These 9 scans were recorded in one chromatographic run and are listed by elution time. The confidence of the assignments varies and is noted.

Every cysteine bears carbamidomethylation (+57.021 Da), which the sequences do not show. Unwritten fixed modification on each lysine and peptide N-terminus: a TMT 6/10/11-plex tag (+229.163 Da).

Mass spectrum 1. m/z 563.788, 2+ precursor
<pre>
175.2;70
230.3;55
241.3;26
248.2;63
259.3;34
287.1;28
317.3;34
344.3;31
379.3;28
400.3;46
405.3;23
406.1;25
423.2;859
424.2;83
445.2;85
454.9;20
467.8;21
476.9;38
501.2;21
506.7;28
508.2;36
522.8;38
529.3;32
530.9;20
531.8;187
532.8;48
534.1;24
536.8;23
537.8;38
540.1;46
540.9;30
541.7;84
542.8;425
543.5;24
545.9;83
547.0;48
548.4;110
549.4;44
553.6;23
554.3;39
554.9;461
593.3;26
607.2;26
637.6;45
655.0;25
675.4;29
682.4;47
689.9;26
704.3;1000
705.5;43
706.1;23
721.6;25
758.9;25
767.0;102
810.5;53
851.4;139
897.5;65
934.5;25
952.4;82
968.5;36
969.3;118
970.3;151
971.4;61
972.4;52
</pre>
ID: no peptide assigned

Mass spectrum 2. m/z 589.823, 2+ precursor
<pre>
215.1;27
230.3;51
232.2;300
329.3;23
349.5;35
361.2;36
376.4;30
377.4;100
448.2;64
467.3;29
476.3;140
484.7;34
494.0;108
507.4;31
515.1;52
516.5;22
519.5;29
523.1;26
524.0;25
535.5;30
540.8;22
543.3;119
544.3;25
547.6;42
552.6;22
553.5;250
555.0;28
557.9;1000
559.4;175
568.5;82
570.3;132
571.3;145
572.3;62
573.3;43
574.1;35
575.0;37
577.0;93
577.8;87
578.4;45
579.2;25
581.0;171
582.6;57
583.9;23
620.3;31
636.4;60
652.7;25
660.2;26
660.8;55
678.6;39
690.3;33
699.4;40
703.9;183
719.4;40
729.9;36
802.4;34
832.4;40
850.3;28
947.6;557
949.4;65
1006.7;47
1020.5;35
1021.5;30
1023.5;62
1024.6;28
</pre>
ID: FVDQLDGR
How sure: weak
Annotation:
  232.2 y2
  802.4 y7
  377.4 b1
  476.3 b2
  719.4 b4
  832.4 b5
  947.6 b6
  329.3 y3-H2O
  570.3 y5-H2O
  571.3 y5-NH3
  581.0 p-H2O 2+
  572.3 y5-NH3 M+1

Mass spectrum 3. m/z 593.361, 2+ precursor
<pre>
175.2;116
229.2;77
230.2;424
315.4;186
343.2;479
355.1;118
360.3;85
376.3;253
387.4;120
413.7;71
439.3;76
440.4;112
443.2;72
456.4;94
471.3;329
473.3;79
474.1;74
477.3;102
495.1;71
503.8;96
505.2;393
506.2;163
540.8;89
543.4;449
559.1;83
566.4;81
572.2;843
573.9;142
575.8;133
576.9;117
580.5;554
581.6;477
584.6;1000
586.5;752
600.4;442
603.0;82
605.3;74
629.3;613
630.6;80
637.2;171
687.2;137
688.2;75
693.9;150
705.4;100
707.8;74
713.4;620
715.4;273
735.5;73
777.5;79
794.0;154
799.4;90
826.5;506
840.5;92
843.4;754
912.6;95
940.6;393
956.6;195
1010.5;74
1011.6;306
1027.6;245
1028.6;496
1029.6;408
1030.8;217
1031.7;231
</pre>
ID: LQEILNAR
How sure: strong
Modifications: only the fixed ones
Annotation:
  175.2 y1
  360.3 y3
  473.3 y4
  586.5 y5
  715.4 y6
  843.4 y7
  343.2 b1
  471.3 b2
  600.4 b3
  713.4 b4
  826.5 b5
  940.6 b6
  1011.6 b7
  229.2 y2-NH3
  315.4 a1
  443.2 a2
  572.2 a3
  912.6 a6
  584.6 p-H2O 2+

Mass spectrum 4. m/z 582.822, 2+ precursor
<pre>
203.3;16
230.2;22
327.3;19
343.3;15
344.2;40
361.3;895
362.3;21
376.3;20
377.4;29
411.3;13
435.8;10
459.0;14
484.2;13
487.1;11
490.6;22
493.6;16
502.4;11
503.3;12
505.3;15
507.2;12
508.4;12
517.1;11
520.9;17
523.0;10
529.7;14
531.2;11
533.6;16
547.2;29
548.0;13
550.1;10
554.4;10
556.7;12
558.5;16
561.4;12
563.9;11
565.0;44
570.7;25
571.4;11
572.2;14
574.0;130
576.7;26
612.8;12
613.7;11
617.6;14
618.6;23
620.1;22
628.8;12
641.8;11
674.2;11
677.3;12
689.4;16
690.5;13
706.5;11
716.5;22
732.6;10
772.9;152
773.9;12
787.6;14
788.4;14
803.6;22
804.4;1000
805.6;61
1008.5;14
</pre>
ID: FQLADWR
How sure: weak
Annotation:
  361.3 y2
  547.2 y4
  377.4 b1
  618.6 b3
  804.4 b5
  344.2 y2-NH3
  574.0 p-H2O 2+
  362.3 y2 M+1
  805.6 b5 M+1

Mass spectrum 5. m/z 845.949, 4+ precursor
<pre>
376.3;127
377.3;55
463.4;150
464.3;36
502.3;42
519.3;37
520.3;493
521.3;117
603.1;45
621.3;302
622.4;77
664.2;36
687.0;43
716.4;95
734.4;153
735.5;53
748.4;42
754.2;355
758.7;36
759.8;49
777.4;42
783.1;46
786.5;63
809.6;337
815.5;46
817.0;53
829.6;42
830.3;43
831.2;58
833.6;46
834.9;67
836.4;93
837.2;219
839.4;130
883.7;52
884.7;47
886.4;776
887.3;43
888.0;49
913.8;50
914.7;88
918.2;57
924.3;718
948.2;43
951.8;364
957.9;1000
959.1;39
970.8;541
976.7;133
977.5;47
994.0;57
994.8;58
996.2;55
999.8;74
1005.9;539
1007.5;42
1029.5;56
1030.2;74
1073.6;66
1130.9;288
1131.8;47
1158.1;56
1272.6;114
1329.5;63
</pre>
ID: no peptide assigned

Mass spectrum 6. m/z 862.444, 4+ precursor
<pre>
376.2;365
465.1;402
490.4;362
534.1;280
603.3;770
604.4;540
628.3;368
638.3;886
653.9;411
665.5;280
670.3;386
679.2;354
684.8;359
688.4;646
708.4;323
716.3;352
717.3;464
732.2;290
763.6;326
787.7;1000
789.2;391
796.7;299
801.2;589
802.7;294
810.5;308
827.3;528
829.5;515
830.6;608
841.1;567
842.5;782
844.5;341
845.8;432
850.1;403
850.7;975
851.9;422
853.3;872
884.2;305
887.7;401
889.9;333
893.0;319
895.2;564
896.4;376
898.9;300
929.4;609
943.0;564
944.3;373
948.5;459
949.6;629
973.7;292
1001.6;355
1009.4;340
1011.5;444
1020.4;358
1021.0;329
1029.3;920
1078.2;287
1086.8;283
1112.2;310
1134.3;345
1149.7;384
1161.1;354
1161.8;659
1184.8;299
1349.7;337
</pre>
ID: GMQAALGAMQSDPEAQAMGQLSAQQLLDK
How sure: strong
Modifications: only the fixed ones
Annotation:
  376.2 y1
  717.3 y4
  973.7 y6
  1029.3 y17 2+
  1086.8 y18 2+
  688.4 b5
  929.4 b8
  844.5 b15 2+
  944.3 b17 2+
  1009.4 b18 2+

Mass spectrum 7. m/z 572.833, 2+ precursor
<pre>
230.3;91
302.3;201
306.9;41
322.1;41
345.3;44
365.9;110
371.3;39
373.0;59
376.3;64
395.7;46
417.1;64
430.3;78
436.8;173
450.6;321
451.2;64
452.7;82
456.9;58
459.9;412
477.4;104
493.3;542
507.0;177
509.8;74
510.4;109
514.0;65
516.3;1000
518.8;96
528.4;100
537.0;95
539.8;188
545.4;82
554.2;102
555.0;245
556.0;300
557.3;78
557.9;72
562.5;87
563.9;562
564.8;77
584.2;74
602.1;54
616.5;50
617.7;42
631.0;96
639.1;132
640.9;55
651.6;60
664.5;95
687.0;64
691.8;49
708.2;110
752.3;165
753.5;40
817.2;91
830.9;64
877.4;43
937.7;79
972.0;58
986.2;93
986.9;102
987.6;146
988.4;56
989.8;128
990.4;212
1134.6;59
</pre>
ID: no confident match

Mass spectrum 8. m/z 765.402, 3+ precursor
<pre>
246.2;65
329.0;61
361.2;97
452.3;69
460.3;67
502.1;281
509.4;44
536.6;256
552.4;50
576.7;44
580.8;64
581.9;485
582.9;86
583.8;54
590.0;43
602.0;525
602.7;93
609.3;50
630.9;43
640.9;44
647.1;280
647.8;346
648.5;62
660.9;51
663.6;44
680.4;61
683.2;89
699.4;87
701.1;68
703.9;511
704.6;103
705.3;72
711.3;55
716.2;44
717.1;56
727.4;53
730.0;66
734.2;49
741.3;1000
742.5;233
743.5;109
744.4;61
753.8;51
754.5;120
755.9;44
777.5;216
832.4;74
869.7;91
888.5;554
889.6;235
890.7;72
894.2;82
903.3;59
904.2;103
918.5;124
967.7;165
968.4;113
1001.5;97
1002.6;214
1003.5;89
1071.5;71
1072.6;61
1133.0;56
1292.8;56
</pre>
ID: INPYDAVCMLFPIAVDAR
How sure: very strong
Modifications: only the fixed ones
Annotation:
  246.2 y2
  361.2 y3
  460.3 y4
  741.3 y7
  888.5 y8
  1001.5 y9
  647.1 y11 2+
  832.4 b5
  903.3 b6
  1002.6 b7
  581.9 b8 2+
  703.9 b10 2+
  777.5 b11 2+
  967.7 b15 2+
  699.4 b4-H2O
  742.5 y7 M+1
  889.6 y8 M+1
  1003.5 b7 M+1

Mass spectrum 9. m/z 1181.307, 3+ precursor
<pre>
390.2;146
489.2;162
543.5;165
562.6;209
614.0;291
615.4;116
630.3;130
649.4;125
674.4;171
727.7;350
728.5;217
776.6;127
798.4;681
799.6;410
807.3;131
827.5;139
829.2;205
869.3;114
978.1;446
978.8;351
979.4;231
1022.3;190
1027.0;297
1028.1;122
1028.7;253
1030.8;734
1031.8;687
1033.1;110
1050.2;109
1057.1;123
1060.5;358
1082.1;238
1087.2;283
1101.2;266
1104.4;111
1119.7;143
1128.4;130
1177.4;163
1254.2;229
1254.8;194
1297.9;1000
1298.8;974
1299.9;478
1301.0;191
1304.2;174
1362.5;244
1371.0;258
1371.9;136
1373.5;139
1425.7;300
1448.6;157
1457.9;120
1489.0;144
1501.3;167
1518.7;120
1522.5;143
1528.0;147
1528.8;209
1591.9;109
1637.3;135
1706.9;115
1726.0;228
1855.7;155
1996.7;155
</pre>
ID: TLVALAPMPWDMVAEVYQPVAPQMNALK
How sure: strong
Modifications: only the fixed ones
Annotation:
  489.2 y2
  674.4 y4
  1030.8 y7
  1297.9 y10
  649.4 y10 2+
  1425.7 y11
  543.5 b3
  727.7 b5
  798.4 b6
  562.6 b9 2+
  1726.0 b14
  1050.2 b17-H2O 2+
  728.5 b5 M+1
  1298.8 y10 M+1

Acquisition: In terms of species, the sample is from Paratrimastix pyriformis. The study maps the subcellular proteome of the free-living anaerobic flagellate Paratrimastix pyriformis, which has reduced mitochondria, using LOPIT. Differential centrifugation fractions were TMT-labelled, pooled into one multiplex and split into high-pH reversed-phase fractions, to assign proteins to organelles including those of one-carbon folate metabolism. Protease for the digest: trypsin. Instrument: Orbitrap Fusion; fragmentation: CID. MS2 resolution: low (0.5 m/z tolerance).